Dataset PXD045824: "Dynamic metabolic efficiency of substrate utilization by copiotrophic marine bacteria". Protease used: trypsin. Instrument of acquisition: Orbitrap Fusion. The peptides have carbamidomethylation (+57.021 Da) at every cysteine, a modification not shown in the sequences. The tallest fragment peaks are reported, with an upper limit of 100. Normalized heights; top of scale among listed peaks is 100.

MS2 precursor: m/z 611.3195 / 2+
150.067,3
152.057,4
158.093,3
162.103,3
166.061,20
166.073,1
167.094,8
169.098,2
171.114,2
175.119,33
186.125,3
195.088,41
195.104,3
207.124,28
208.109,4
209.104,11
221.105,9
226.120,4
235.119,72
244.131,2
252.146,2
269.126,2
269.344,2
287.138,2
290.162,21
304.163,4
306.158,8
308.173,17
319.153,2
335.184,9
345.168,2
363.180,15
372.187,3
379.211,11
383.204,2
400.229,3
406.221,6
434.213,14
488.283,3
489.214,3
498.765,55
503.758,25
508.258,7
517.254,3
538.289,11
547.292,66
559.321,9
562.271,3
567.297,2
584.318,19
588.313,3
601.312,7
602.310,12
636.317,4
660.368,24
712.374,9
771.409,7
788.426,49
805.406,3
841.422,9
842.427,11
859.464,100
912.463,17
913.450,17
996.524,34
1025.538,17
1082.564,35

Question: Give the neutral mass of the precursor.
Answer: The value is 1220.624 Da, the product of (m/z − 1.00728) and 2.

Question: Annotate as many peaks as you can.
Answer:
  175.12 y1 +R
  304.16 y2 +E
  488.28 y4 +AI
  559.32 y5 +A
  660.37 y6 +T
  788.43 y7 +Q
  859.46 y8 +A
  996.52 y9 +H
  498.77 y9²⁺
  547.29 y10²⁺ +P
  226.12 b3 +GAP
  363.18 b4 +H
  434.21 b5 +A
  562.27 b6 +Q
  158.09 y1-NH3
  287.14 y2-NH3
  538.29 y10-H2O²⁺
  208.11 b3-H2O
  345.17 b4-H2O
  335.18 a4
  406.22 a5
  169.10 internal AP
  207.12 internal PH-CO
  209.10 internal HA
  235.12 internal PH
  244.13 internal TAA
  306.16 internal APH
  372.19 internal AQTA

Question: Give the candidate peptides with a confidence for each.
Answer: GAPHAQTAAIER
Assignment confidence: 0.99

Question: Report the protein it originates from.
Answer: Heparinase II/III-like C-terminal domain-containing protein (SPO3375, Q5LN37, Ruegeria pomeroyi), residues 242 to 253.